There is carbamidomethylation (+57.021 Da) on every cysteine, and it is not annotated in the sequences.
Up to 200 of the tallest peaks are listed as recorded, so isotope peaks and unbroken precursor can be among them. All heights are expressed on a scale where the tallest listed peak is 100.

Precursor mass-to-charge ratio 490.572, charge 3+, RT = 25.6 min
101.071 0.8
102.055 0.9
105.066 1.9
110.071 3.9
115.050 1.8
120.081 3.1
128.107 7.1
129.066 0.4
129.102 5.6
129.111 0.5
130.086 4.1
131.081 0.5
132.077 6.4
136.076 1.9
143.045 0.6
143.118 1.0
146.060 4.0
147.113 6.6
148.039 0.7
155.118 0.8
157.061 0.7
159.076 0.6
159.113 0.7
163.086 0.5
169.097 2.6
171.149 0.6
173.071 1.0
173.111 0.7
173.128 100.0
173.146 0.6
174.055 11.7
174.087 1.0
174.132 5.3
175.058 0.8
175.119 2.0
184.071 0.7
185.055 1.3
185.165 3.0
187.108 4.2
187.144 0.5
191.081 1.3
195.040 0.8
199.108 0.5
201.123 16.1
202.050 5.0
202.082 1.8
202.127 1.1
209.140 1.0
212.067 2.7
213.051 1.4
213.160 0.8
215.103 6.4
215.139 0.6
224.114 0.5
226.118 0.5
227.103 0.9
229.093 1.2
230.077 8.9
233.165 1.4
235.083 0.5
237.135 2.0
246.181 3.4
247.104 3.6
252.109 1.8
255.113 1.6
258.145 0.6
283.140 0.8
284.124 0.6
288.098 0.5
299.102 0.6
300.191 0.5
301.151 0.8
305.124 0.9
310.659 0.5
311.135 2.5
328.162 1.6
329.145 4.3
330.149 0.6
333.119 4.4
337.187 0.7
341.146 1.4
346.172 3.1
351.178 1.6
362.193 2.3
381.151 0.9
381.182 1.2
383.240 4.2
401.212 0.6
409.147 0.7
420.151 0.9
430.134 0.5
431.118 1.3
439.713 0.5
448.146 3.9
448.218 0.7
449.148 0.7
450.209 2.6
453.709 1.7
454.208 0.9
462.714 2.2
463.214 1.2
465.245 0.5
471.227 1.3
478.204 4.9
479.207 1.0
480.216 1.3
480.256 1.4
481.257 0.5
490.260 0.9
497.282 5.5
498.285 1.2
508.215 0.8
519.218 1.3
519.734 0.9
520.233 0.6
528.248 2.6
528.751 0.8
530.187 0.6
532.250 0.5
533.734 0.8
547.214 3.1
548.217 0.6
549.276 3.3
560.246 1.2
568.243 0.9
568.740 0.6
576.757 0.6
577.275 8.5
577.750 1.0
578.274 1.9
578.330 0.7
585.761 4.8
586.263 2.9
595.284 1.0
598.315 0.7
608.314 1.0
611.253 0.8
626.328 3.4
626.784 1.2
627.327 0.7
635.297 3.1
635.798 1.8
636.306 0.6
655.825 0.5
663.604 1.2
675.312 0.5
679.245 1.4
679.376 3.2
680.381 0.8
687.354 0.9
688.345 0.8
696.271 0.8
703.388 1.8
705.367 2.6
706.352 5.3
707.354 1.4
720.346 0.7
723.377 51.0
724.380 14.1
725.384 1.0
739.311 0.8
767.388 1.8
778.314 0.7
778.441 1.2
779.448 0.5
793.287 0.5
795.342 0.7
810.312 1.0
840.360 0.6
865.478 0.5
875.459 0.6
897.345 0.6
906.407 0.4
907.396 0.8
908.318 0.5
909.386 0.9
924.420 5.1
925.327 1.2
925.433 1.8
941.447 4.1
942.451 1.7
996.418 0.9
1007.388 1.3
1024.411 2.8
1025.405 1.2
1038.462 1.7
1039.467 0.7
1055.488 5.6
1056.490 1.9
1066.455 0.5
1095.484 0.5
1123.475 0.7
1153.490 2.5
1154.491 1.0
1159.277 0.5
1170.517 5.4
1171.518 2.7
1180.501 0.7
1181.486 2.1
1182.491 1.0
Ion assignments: 147.113: y1, 246.181: y2, 383.240: y3, 497.282: y4, 626.328: y5, 723.377: y6, 362.193: y6^2, 941.447: y7, 471.227: y7^2, 1055.488: y8, 528.248: y8^2, 1170.517: y9, 585.761: y9^2, 635.297: y10^2, 201.123: b2, 300.191: b3, 129.102: y1-H2O, 130.086: y1-NH3, 480.256: y4-NH3, 608.314: y5-H2O, 705.367: y6-H2O, 706.352: y6-NH3, 924.420: y7-NH3, 462.714: y7-NH3^2, 1038.462: y8-NH3, 519.734: y8-NH3^2, 1153.490: y9-NH3, 576.757: y9-H2O^2, 626.784: y10-NH3^2, 173.128: a2, 185.165: internal IV-CO, 187.108: internal VD-CO, 199.108: internal PE-CO, 202.082: internal DN-CO, 209.140: internal HV-CO, 213.160: internal IV, 215.103: internal VD, 224.114: internal NH-CO, 227.103: internal PE, 230.077: internal DN, 237.135: internal HV, 252.109: internal NH, 305.124: internal NW[Dioxidation]-CO, 329.145: internal VDN, 333.119: internal NW[Dioxidation], 341.146: internal PEN, 351.178: internal NHV, 381.151: internal ENH, 448.146: internal DNW[Dioxidation], 478.204: internal PENH, 480.216: internal ENHV, 547.214: internal VDNW[Dioxidation], 577.275: internal PENHV, 102.055: imm E, 110.071: imm H, 202.127: b2 iso1, 330.149: internal VDN iso1, 449.148: internal DNW[Dioxidation] iso1, 463.214: y7-NH3^2 iso1, 479.207: internal PENH iso1, 481.257: y4-NH3 iso1, 498.285: y4 iso1, 520.233: y8-NH3^2 iso1, 528.751: y8^2 iso1, 548.217: internal VDNW[Dioxidation] iso1, 578.274: internal PENHV iso1, 586.263: y9^2 iso1, 627.327: y5 iso1, 635.798: y10^2 iso1, 707.354: y6-NH3 iso1, 724.380: y6 iso1, 725.384: y6 iso2, 942.451: y7 iso1, 1039.467: y8-NH3 iso1, 1056.490: y8 iso1, 1154.491: y9-NH3 iso1, 1171.518: y9 iso1
Suggested sequence: SIVDNW[Dioxidation]PENHVK
Confidence: 90%
Close rivals: none close
Modified residues: dioxidation on W6
Chemical formula: C64H96N18O22
Calculated monoisotopic mass: 1468.6947 Da
Intensity explained: 69%
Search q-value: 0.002
Protein: NAD-dependent malic enzyme, mitochondrial (ME2, P23368)
Location: 145-156
Residues the ladder does not order: S1-I2

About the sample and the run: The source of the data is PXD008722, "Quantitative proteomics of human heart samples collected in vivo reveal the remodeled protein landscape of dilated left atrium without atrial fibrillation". The sample under study is from Homo sapiens. Peptides were generated by digestion with trypsin. The instrument in this experiment was Q Exactive; ions were fragmented by HCD.